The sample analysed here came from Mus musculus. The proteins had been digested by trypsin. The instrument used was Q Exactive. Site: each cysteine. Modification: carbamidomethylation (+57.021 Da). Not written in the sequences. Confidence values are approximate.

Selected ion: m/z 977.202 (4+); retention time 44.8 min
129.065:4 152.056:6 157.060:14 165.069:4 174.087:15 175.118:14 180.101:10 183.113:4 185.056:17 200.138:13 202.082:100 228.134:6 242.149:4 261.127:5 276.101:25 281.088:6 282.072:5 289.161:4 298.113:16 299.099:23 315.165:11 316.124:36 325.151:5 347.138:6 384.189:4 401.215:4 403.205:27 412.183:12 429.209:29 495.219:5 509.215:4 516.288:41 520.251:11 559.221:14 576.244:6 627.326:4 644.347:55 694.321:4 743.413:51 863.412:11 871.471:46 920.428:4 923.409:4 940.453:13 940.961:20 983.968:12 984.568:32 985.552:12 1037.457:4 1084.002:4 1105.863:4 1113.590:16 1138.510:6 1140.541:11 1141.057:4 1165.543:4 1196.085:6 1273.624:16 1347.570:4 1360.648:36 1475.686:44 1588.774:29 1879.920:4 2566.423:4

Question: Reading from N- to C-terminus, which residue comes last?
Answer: The residue is arginine (R).

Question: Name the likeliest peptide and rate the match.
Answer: NSNLM(ox)QANQTENHQLAESPGHLDSCELQVQLNNR
Match confidence: 99%
Runners-up: n/a

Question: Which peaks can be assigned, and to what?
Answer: 175.12 y1, 289.16 y2, 403.21 y3, 516.29 y4, 644.35 y5, 743.41 y6, 871.47 y7, 984.57 y8, 1113.59 y9, 1273.62 y10, 1360.65 y11, 1475.69 y12, 1588.77 y13, 863.41 y14++, 1879.92 y16, 940.45 y16++, 983.97 y17++, 1084.00 y19++, 1140.54 y20++, 202.08 b2, 316.12 b3, 429.21 b4, 576.24 b5, 627.33 y5-NH3, 1196.09 y21-NH3++, 185.06 b2-NH3, 298.11 b3-H2O, 299.10 b3-NH3, 412.18 b4-NH3, 559.22 b5-NH3, 174.09 a2, 401.22 a4, 200.14 internal NL-CO, 228.13 internal NL, 242.15 internal QL, 261.13 internal LM(ox), 276.10 internal M(ox)Q, 315.17 internal SNL, 347.14 internal M(ox)QA, 520.25 internal PGHLD, 940.96 y16++ M+1

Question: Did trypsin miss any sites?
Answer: No missed sites.